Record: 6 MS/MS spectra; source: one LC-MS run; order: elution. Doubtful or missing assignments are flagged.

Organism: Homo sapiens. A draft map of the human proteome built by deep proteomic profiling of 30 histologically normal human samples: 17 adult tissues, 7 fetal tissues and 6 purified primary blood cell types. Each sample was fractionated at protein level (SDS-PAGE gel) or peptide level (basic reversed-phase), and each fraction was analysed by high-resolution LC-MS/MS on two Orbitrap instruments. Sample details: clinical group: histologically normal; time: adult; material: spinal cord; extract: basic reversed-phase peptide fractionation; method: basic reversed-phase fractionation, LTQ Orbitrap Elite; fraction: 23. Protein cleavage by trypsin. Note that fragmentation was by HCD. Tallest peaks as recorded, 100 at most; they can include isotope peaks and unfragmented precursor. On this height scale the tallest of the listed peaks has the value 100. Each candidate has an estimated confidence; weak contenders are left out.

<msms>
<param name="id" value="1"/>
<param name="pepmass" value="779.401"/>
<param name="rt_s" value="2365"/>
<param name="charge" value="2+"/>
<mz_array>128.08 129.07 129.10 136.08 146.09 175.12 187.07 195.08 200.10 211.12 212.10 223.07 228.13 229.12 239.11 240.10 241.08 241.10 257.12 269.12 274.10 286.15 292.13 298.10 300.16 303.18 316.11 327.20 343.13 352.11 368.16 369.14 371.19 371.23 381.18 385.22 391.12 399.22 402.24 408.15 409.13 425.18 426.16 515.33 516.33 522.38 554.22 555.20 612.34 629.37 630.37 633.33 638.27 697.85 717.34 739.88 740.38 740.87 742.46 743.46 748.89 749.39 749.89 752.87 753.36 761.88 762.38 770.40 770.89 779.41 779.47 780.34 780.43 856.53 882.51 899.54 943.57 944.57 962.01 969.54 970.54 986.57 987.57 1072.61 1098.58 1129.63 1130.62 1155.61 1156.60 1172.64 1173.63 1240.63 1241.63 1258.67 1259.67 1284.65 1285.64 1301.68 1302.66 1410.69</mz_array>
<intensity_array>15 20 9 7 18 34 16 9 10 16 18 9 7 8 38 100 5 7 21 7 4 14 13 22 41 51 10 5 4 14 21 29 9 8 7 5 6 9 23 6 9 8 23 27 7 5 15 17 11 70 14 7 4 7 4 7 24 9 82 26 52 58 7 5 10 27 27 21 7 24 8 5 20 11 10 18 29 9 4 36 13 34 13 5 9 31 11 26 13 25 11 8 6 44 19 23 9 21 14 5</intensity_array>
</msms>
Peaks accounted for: y1 (175.12), EG internal (187.07), LN internal (228.13), b2-H2O (239.11), b2-NH3 (240.10), b2-NH3 13C (241.10), b2 (257.12), GES internal (274.10), y2-NH3 (286.15), EGE-H2O internal (298.10), y2 (303.18), EGE internal (316.11), NLV internal (327.20), b3-H2O (368.16), b3-NH3 (369.14), y3-NH3 (385.22), y3 (402.24), b4-H2O (425.18), b4-NH3 (426.16), y4 (515.33), y4 13C (516.33), b5-H2O (554.22), b5-NH3 (555.20), y5-NH3 (612.34), y5 (629.37), y5 13C (630.37), y6 (742.46), y6 13C (743.46), precursor-H2O²⁺ (770.40), precursor-H2O²⁺ 13C (770.89), y7-NH3 (882.51), y7 (899.54), y8-NH3 (969.54), y8-NH3 13C (970.54), y8 (986.57), y9-NH3 (1098.58), y10-NH3 (1155.61), y10 (1172.64), y11-NH3 (1284.65), y11 (1301.68)
Match: QQEGESR[Deamidated]LNLVQR (prob. 99%)
Matched intensity: 53%

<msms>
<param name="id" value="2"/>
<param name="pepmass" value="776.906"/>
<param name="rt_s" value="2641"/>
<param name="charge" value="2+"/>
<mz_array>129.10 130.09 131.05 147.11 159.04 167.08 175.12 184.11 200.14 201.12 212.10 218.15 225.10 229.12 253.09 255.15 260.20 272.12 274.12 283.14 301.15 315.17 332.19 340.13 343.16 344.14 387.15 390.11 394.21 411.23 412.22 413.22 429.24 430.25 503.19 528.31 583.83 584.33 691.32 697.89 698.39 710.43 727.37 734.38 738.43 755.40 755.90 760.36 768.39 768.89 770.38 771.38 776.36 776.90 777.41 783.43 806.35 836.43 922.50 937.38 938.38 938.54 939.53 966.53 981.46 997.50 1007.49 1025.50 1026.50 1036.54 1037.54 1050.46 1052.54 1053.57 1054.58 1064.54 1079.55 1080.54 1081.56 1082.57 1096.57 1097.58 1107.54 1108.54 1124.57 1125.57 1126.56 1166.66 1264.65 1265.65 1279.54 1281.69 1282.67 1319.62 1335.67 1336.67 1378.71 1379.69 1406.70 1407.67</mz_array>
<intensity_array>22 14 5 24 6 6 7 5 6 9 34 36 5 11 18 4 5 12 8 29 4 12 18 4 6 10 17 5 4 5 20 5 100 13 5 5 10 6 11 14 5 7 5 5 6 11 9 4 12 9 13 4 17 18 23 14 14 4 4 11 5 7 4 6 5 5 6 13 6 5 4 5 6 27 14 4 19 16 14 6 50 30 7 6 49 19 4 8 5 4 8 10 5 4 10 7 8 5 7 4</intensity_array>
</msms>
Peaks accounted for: y1-H2O (129.10), y1-NH3 (130.09), a1 (131.05), y1 (147.11), b1 (159.04), PN-CO internal (184.11), y2-H2O (200.14), y2-NH3 (201.12), PN internal (212.10), y2 (218.15), LD internal (229.12), b2 (272.12), PNA internal (283.14), y3-NH3 (315.17), y3 (332.19), DIN internal (343.16), b3 (387.15), y4-H2O (411.23), y4-NH3 (412.22), y4-NH3 13C (413.22), y4 (429.24), y4 13C (430.25), y5 (528.31), y11²⁺ (583.83), y11²⁺ 13C (584.33), y13²⁺ (697.89), y13²⁺ 13C (698.39), precursor-NH3²⁺ (768.39), precursor-NH3²⁺ 13C (768.89), b6 (770.38), b6 13C (771.38), precursor²⁺ (776.90), precursor²⁺ 13C (777.41), y8 (783.43), y9-NH3 (922.50), y9 (939.53), b9-H2O (1007.49), b9 (1025.50), b9 13C (1026.50), y10 (1053.57), y10 13C (1054.58), a10 (1096.57), a10 13C (1097.58), b10-NH3 (1107.54), b10-NH3 13C (1108.54), b10 (1124.57), b10 13C (1125.57), b10 13C2 (1126.56), y11 (1166.66), y12 (1281.69), b12 (1335.67), b12 13C (1336.67), a13 (1378.71), b13 (1406.70)
Match: [Carbamyl]-DLDINRPGTVPNAK (prob. 99%)
Matched intensity: 72%

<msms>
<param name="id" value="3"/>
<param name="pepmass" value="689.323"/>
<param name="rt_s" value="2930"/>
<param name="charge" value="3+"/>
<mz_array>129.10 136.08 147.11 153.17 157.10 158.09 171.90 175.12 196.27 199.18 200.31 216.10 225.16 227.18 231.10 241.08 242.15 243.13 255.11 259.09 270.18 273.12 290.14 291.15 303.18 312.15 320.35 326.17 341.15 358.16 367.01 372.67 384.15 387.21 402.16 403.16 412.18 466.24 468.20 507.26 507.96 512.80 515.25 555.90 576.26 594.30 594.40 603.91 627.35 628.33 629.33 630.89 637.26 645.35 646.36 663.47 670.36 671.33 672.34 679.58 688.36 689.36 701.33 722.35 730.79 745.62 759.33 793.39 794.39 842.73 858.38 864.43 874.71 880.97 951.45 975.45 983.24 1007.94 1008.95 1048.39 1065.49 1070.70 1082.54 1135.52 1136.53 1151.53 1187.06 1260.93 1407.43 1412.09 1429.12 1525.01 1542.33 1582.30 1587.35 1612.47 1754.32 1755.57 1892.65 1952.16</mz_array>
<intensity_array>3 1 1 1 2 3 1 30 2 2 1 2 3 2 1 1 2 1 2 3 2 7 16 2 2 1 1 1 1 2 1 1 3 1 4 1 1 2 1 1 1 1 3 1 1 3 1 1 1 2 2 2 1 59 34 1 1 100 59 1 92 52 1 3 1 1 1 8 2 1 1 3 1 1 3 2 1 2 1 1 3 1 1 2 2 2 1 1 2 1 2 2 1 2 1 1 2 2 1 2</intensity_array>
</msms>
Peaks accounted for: imm Y (136.08), y1-NH3 (158.09), y1 (175.12), a2 (231.10), b2-H2O (241.08), b2 (259.09), y2 (303.18), y3 (466.24), y4 (594.30), y5 (722.35), y6 (793.39), y6 13C (794.39), b8 (858.38), y7 (864.43), y8 (951.45), y9 (1065.49)
Match: EELQSGVDAANSAAQQYQR selected as M+1 (prob. 90%)
Matched intensity: 11%

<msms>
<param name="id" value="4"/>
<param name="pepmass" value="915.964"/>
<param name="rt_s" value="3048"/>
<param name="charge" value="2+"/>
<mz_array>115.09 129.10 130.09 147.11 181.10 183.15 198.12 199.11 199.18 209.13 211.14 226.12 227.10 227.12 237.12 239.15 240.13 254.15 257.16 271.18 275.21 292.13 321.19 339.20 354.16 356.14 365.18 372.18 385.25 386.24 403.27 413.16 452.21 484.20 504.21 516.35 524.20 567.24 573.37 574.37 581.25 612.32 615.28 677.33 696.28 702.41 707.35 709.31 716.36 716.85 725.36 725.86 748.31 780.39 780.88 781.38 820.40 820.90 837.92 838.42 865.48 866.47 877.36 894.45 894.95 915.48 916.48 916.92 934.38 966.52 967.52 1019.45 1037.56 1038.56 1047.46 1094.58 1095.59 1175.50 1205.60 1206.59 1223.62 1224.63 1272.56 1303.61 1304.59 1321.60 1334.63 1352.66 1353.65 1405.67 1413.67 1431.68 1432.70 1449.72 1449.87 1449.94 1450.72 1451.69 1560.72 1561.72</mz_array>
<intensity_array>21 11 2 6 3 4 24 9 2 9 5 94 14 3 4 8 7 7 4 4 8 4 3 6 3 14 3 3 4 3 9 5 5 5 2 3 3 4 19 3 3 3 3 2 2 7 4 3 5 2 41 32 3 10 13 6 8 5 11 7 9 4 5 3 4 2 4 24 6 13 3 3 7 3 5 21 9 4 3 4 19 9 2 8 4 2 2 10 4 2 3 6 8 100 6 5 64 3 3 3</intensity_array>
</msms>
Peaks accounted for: a1 (129.10), y1-NH3 (130.09), y1 (147.11), PQ-CO internal (198.12), PE-CO internal (199.11), PQ internal (226.12), PE internal (227.10), PQ internal 13C (227.12), b2 (254.15), QK internal (257.16), y2 (275.21), PEE internal (356.14), b3-NH3 (365.18), y3-H2O (385.25), y3-NH3 (386.24), y3 (403.27), PEEG internal (413.16), PQPE internal (452.21), QPEE internal (484.20), y4 (516.35), y5 (573.37), y5 13C (574.37), PQPEE internal (581.25), y11²⁺ (612.32), y6 (702.41), y13-H2O²⁺ (716.36), y13-H2O²⁺ 13C (716.85), y13²⁺ (725.36), y13²⁺ 13C (725.86), y14-H2O²⁺ (780.39), y14-NH3²⁺ (780.88), y14-NH3²⁺ 13C (781.38), y15²⁺ (837.92), y15²⁺ 13C (838.42), y7 (865.48), y7 13C (866.47), y8 (966.52), y8 13C (967.52), y9 (1037.56), y9 13C (1038.56), y10 (1094.58), y10 13C (1095.59), y11-NH3 (1206.59), y11 (1223.62), y11 13C (1224.63), y12 (1352.66), y13-NH3 (1432.70), y13 (1449.72), y13 13C (1450.72)
Match: [Carbamyl]-IPQPEEGATYEGIQKK (prob. 50%) / [Carbamyl]-LPQPEEGATYEGIQKK (prob. 50%)
These differ only by I and L, which have the same mass.

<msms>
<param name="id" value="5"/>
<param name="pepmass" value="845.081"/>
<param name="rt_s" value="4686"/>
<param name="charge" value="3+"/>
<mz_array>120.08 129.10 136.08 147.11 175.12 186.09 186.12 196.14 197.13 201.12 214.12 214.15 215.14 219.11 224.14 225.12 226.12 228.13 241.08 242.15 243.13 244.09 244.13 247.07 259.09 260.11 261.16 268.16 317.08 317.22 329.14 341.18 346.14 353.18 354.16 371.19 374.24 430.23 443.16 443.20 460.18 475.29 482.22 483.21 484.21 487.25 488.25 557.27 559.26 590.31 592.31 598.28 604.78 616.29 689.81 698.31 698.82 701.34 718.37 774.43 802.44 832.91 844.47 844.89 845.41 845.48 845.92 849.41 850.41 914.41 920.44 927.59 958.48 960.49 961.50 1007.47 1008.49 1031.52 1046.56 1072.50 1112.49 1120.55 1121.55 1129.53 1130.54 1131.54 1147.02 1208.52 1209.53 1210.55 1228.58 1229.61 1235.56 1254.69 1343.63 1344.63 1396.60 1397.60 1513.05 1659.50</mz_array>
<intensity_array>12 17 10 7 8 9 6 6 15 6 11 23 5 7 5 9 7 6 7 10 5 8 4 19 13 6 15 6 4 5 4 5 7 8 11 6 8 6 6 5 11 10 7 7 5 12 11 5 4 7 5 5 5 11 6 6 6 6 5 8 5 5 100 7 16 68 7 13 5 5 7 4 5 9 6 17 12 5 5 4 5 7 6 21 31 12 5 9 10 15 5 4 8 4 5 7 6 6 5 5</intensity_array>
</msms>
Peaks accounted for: y1-H2O (129.10), y1 (147.11), a2 (214.15), b2-H2O (224.14), b2-NH3 (225.12), b2 (242.15), y2-NH3 (244.13), y2 (261.16), b3-H2O (353.18), b3-NH3 (354.16), b3 (371.19), y3 (374.24), y4 (475.29), b4-H2O (482.22), b4-NH3 (483.21), b4-NH3 13C (484.21), b9²⁺ (557.27), y5 (590.31), b12-H2O²⁺ (698.31), b12-H2O²⁺ 13C (698.82), y6-NH3 (701.34), y6 (718.37), y7 (849.41), y8 (920.44), y9 (1007.47), y10 (1120.55), y10 13C (1121.55), b10-NH3 (1210.55), b12-NH3 (1396.60), b12-NH3 13C (1397.60)
Match: QLQ[Deamidated]ELEDKQNADISAMQDTINK (prob. 75%) / Q[Deamidated]LQELEDKQNADISAMQDTINK (prob. 5%)
The fragments leave the site open.

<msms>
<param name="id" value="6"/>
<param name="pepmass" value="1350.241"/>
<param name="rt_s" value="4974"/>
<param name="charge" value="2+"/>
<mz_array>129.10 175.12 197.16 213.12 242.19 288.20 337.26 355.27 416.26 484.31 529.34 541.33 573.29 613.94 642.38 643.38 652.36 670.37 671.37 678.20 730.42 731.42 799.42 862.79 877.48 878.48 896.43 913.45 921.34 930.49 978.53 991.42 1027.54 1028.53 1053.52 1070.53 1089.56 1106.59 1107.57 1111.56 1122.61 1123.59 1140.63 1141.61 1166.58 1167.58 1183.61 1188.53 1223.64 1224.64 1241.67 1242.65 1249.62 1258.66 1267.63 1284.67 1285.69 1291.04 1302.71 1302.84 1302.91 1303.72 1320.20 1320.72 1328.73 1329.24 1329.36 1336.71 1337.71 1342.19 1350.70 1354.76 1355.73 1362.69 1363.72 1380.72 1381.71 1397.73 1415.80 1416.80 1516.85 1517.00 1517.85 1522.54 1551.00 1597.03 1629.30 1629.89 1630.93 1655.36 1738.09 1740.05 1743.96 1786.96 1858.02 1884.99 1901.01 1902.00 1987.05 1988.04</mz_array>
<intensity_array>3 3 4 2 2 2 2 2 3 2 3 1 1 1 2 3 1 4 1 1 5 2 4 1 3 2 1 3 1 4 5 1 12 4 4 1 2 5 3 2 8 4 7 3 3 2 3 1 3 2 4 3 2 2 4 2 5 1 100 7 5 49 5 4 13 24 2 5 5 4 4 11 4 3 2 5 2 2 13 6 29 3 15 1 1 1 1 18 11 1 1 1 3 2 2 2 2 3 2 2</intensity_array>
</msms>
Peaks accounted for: y1 (175.12), b2 (242.19), y2 (288.20), b3-H2O (337.26), b3 (355.27), y3 (416.26), b4 (484.31), y4 (529.34), b5 (541.33), a6 (642.38), y5 (643.38), b6-H2O (652.36), b6 (670.37), y6 (730.42), y6 13C (731.42), b7 (799.42), y7 (877.48), y7 13C (878.48), b8-NH3 (896.43), b8 (913.45), y8 (978.53), b9-NH3 (1053.52), b9 (1070.53), y9-NH3 (1089.56), y9 (1106.59), b10-NH3 (1166.58), b10-NH3 13C (1167.58), b11-NH3 (1267.63), b11 (1284.67), y11-NH3 (1285.69), y11 (1302.71), y11 13C (1303.72), b12-NH3 (1380.72), y12 (1415.80), y12 13C (1416.80), y13 (1516.85), y13 13C (1517.85)
Match: KLLEGEENR[Deamidated]ITIPVQTFSNLQIR (prob. 70%) / KLLEGEEN[Deamidated]RITIPVQTFSNLQIR (prob. 25%)
The fragments leave the site open.